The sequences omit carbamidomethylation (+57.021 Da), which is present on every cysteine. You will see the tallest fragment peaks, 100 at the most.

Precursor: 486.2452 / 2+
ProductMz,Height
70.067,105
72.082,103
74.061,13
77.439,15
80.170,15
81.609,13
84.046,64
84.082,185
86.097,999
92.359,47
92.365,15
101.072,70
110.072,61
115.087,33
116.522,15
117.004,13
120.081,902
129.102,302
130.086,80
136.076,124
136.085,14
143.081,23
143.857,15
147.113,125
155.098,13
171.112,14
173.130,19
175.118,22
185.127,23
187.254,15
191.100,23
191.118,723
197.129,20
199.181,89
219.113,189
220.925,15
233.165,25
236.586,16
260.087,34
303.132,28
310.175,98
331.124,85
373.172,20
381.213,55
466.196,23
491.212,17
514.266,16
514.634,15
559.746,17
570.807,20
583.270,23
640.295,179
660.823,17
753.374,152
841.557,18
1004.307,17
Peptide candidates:
1. AFLGSDAYK 0.99
Mods: none | Molecular formula: C45H66N10O14 | Precursor error: -0.2 ppm | Explained intensity: 80% | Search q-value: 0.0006 | Source protein: Glutathione S-transferase (GSTP1, B5XGZ2) | Protein positions: 190-198 | Taxon: Salmo salar | Measured neutral mass: 970.476 Da
Annotation:
84.082 K-17 immonium
86.097 L/I immonium
120.081 F immonium
129.102 y1-18
130.086 y1-17
136.076 Y immonium
147.113 y1
171.112 int(LG)
191.118 a2
219.113 b2
260.087 int(GSD)
310.175 y2
331.124 int(GSDA)
373.172 int(LGSD)
381.213 y3
583.270 y5
640.295 y6
753.374 y7

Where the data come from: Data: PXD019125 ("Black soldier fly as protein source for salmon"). Sample species: Salmo salar. Recorded for this sample: material: skin mucus; time: 7 weeks of feeding. The proteins were cleaved with trypsin. Acquisition details: instrument Q Exactive, fragmentation HCD.